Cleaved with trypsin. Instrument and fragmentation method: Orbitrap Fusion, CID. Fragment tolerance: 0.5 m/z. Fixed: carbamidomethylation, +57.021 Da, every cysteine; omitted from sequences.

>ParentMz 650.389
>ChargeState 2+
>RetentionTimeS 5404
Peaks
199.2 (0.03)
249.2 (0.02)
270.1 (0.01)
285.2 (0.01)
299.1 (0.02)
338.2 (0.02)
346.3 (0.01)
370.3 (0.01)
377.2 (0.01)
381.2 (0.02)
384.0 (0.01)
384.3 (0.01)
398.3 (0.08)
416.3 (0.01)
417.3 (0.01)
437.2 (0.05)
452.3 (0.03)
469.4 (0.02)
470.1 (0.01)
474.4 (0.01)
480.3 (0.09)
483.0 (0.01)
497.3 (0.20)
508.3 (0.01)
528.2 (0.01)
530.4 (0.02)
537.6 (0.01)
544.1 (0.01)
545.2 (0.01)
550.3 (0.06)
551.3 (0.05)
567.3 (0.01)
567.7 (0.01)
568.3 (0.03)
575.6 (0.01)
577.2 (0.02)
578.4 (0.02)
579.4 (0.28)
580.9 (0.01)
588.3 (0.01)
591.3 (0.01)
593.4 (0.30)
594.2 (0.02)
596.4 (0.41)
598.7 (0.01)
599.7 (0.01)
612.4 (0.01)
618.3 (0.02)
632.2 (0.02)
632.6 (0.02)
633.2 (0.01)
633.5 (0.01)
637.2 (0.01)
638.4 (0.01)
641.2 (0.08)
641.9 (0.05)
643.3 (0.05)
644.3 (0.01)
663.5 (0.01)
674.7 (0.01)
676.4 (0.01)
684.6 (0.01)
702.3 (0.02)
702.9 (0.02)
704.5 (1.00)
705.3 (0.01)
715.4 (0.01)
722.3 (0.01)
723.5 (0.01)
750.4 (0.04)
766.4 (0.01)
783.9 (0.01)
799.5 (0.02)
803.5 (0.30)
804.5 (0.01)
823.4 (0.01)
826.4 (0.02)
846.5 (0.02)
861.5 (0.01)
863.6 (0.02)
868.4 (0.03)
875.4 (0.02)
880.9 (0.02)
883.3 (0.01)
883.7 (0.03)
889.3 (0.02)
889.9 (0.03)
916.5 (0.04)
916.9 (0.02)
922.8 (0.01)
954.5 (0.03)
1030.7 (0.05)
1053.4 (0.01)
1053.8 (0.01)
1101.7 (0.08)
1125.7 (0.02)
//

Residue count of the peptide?
A total of 12 residues.

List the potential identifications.
VVANLVPGLYVR [confident]

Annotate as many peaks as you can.
199.2 -> b2+, 437.2 -> y3+, 469.4 -> a5+, 480.3 -> b5-NH3+, 497.3 -> b5+, 550.3 -> y4+, 579.4 -> b6-NH3+, 596.4 -> b6+, 704.5 -> y6+, 705.3 -> y6+ isotope, 750.4 -> b8+, 803.5 -> y7+, 804.5 -> y7+ isotope, 863.6 -> b9+, 916.5 -> y8+, 1030.7 -> y9+, 1101.7 -> y10+

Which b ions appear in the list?
b2, b5, b6, b8 and b9.

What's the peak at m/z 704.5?
The ion y6+ accounts for m/z 704.5: the last 6 residues (PGLYVR), charge 1+.

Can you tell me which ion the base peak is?
m/z 704.5 is assigned as y6+, that is, the last 6 residues (PGLYVR), charge 1+.

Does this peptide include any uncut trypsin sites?
Missed cleavages: none.